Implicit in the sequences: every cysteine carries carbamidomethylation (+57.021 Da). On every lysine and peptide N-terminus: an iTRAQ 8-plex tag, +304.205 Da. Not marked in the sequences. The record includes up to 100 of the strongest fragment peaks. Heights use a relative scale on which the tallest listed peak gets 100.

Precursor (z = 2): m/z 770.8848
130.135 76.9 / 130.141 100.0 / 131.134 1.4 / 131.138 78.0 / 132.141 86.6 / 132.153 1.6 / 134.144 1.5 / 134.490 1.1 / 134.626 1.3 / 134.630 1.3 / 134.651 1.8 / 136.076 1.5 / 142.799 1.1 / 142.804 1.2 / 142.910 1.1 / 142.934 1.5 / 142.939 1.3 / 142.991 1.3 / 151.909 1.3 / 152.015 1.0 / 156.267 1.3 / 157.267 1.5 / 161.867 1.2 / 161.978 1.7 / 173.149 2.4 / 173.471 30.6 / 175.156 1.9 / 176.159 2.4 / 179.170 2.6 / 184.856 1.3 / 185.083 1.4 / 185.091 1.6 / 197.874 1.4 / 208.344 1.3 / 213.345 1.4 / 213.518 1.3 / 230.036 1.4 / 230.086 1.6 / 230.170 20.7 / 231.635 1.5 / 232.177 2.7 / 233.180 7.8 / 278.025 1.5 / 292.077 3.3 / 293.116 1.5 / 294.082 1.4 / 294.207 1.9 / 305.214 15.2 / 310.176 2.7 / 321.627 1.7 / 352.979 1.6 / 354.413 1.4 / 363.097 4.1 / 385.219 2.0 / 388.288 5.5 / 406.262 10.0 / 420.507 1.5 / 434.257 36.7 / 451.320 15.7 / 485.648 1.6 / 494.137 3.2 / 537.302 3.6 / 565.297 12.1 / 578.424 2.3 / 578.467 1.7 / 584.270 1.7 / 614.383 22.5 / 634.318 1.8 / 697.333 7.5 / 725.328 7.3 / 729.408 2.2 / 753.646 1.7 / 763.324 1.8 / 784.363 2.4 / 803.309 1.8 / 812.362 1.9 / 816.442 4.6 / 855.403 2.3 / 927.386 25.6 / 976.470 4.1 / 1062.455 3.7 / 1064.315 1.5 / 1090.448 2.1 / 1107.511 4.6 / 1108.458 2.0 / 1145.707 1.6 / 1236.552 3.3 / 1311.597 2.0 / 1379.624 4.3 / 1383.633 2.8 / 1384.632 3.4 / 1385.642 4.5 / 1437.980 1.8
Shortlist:
- EMCSDYK - 99%
Mods: only the fixed ones
Monoisotopic mass: 1539.7523 Da
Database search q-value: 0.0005
Protein match: Asparagine synthetase [glutamine-hydrolyzing] 2 (ASN2, P49090)
Location: 85-91
Residues the ladder does not order: none
Peaks accounted for: y1 = 451.320 | y2 = 614.383 | y3 = 729.408 | y4 = 816.442 | y5 = 976.470 | y6 = 1107.511 | b1 = 434.257 | b2 = 565.297 | b3 = 725.328 | b4 = 812.362 | b5 = 927.386 | b6 = 1090.448 | a1 = 406.262 | a2 = 537.302 | a3 = 697.333 | a4 = 784.363 | a6 = 1062.455 | int CSD = 363.097 | int MCSD = 494.137 | imm. Y = 136.076 | whole tag = 305.214

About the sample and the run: The sample derives from Saccharomyces cerevisiae. The digesting enzyme was trypsin. Fragmentation was carried out by HCD.